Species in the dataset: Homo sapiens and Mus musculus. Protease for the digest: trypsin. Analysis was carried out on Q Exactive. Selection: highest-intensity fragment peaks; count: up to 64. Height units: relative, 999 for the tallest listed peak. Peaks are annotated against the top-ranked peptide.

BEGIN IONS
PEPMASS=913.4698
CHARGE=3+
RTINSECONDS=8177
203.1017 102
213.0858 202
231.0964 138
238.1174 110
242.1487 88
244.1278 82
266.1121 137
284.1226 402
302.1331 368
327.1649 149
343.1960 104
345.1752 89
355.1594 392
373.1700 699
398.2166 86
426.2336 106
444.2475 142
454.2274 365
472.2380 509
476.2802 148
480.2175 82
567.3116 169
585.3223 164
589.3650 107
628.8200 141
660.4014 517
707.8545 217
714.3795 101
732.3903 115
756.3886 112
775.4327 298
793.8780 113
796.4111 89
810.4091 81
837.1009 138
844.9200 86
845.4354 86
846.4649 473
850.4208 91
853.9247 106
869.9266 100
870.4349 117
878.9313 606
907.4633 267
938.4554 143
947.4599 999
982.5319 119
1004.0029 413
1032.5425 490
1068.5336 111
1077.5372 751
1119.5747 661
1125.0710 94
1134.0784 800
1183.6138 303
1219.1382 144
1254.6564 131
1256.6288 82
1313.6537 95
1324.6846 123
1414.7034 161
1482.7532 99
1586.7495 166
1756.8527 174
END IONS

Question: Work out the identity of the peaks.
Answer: y4+ 476.2802 | y5+ 589.3650 | y6+ 660.4014 | y7+ 775.4327 | y8+ 846.4649 | y9+ 1032.5425 | y10+ 1119.5747 | y11+ 1256.6288 | y11++ 628.8200 | y12+ 1313.6537 | y13+ 1414.7034 | y13++ 707.8545 | y15+ 1586.7495 | y15++ 793.8780 | y16++ 850.4208 | y17+ 1756.8527 | y17++ 878.9313 | y18++ 947.4599 | y19++ 1004.0029 | y20++ 1077.5372 | y21++ 1134.0784 | y22++ 1183.6138 | y23++ 1219.1382 | y24++ 1254.6564 | b2+ 231.0964 | b3+ 302.1331 | b4+ 373.1700 | b5+ 472.2380 | b6+ 585.3223 | b7+ 732.3903 | b9+ 982.5319 | b13+ 1324.6846 | b15+ 1482.7532 | b16++ 810.4091 | b17++ 853.9247 | y17-H2O++ 869.9266 | y18-H2O++ 938.4554 | y20-H2O++ 1068.5336 | y21-H2O++ 1125.0710 | b2-H2O+ 213.0858 | b3-H2O+ 284.1226 | b4-H2O+ 355.1594 | b5-H2O+ 454.2274 | b6-H2O+ 567.3116 | b7-H2O+ 714.3795 | b17-H2O++ 844.9200 | a2+ 203.1017 | a4+ 345.1752 | precursor-H2O+++ 907.4633 | int. AAV 242.1487 | int. TAA 244.1278 | int. TAAV 343.1960 | int. FLH 398.2166 | y17-H2O++ iso1 870.4349

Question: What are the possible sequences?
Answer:
1) ETAAVIFLHGLGDTGHSWADALSTIR | 99%

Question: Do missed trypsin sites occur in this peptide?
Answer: The peptide contains none.

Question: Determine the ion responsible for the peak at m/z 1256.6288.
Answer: The ion observed at m/z 1256.6288 is y11+. It represents the last 11 residues (HSWADALSTIR), charge 1+.

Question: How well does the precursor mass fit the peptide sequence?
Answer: Compared with the calculated m/z (913.4681), the error amounts to +1.9 ppm.